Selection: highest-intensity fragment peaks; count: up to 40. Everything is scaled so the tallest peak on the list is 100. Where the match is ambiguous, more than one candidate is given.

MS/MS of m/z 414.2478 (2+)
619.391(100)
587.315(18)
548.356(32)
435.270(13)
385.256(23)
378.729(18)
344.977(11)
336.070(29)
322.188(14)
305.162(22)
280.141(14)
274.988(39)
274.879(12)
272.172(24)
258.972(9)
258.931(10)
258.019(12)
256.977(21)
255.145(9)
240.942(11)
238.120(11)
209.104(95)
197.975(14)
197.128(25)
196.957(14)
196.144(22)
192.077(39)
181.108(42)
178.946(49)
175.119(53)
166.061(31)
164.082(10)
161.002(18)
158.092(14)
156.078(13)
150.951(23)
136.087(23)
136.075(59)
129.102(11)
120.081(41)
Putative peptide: AHALIFR
Posterior probability: 0.99
Next best: none
Backbone bonds with an ion: 6 of 6 | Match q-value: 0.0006 | Order not fixed by the main ion series: none
Peak identities:
y(5)	619.391
b(2)	209.104
y(1)	175.119
a(2)	181.108
F immonium	120.081
y(4)	548.356
y(2)-NH3	305.162
y(6)(2+)	378.729
y(2)	322.188
b(3)	280.141
y(1)-NH3	158.092
y(3)	435.270

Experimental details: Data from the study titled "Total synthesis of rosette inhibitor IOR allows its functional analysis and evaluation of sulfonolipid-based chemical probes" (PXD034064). Digestion protease: trypsin.